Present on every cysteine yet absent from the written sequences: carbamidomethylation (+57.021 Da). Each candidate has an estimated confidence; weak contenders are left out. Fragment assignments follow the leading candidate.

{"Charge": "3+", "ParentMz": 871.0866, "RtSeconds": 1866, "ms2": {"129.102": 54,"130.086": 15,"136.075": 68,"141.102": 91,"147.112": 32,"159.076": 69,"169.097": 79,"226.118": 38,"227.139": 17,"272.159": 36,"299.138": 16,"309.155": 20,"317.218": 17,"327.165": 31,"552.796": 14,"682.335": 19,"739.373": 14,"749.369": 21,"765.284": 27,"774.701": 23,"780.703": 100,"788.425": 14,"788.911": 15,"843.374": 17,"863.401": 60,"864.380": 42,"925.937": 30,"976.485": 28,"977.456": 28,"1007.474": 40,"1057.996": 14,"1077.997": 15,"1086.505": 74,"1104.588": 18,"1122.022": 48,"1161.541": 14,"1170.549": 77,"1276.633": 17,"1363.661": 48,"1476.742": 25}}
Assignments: 147.11 (y1 +K); 317.22 (y3 +GI); 863.40 (y8); 976.49 (y9 +I); 1104.59 (y10 +K); 552.80 (y10^2); 1276.63 (y12 +GD); 1363.66 (y13 +S); 682.34 (y13^2); 1476.74 (y14 +I); 925.94 (y17^2 +CDV); 1007.47 (y18^2 +Y); 1058.00 (y19^2 +T); 1086.51 (y20^2 +G); 1122.02 (y21^2 +A); 1170.55 (y22^2 +P); 780.70 (y22^3); 159.08 (b2 +TG); 272.16 (b3 +L); 129.10 (y1-H2O); 130.09 (y1-NH3); 1078.00 (y20-NH3^2); 1161.54 (y22-H2O^2); 141.10 (int PA-CO); 169.10 (int PA); 226.12 (int PAG); 327.17 (int PAGT); 136.08 (imm. Y)
First choice: TGLPAGTYCDVISGDKINGNCTGIK (confidence 0.99)
Modified residues: only the fixed ones; Theoretical neutral mass: 2610.2418 Da; Matched intensity: 82%; Neutral mass: 2610.238 Da

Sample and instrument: The sample material stems from Homo sapiens. Conditions of this sample: material: urine; clinical group: healthy; extract: protein fraction (ultrafiltration retentate, digested); fraction: fraction 6; method: LC-MS/MS, Q Exactive. Fragmentation technique: HCD.